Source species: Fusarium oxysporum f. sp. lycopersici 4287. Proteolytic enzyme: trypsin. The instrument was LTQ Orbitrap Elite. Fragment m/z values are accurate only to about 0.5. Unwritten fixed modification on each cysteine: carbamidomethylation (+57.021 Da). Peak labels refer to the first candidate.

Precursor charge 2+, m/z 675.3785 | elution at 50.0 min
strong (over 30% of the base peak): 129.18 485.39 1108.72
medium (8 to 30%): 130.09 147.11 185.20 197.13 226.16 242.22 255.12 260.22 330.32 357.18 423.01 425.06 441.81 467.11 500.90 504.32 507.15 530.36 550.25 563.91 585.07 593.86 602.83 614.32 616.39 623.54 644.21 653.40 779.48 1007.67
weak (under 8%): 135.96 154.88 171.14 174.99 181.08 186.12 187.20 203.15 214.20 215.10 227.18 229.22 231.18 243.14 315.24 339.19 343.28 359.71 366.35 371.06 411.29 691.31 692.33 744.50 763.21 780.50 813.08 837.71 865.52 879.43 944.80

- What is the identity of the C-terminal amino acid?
  Lysine, written K.

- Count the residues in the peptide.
  Number of residues: 11.

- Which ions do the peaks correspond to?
  y1-H2O+	129.18
y1+	147.11
a2+	214.20
b2+	242.22
y2+	260.22
a3+	315.24
b3+	343.28
y4+	485.39
y8++	504.32
y5+	616.39
y6+	779.48
y6+ 13C	780.50
b7+	865.52
y8+	1007.67
y9+	1108.72

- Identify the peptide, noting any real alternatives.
  1. KITEVYMPQLK (firm)

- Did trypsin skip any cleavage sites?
  Missed cleavage count: 1; located after K1.

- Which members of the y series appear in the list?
  y1, y2, y4, y5, y6, y8 and y9.